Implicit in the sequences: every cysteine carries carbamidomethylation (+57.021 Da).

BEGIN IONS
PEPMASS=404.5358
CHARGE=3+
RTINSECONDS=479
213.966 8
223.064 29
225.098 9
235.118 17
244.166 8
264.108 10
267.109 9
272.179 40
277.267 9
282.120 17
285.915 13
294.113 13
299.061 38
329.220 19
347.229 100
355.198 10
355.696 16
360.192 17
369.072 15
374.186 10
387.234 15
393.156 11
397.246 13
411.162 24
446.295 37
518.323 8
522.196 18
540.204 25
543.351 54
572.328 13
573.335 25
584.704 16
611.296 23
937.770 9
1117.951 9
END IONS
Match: GSHEEEPVK[Lactyl]K - 0.80; else GSHEEEPVKK[Lactyl] - 0.05
Protein match: SWI/SNF-related matrix-associated actin-dependent regulator of chromatin subfamily E member 1-related (HMG20B, Q9P0W2)
Residues: 44-53
Protein's organism: Homo sapiens
Precursor neutral mass: 1210.586 Da
Fragment assignments for the first candidate: 225.10 (internal SH); 264.11 (b3-H2O+); 267.11 (internal HE); 272.18 (y4++); 282.12 (b3+); 329.22 (y2-H2O+); 347.23 (y2+); 393.16 (b4-H2O+); 397.25 (internal PVK[Lactyl]); 411.16 (b4+); 446.30 (y3+); 522.20 (b5-H2O+); 540.20 (b5+); 543.35 (y4+)

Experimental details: Sample origin: Homo sapiens. HepG2 cell lysates were digested in solution with trypsin. Peptides were enriched with pan anti-Kla or pan anti-Kac antibody beads in NETN buffer, eluted with 0.1% TFA, and analysed label-free on a Q Exactive HF. Sample conditions: strain: HepG2; material: cells; health: hepatoblastoma; genotype: SIRT1 knockout; extract: lysine lactylation peptide enrichment (pan anti-Kla). Peptides were generated by digestion with trypsin. Fragmentation: HCD; instrument: Q Exactive HF.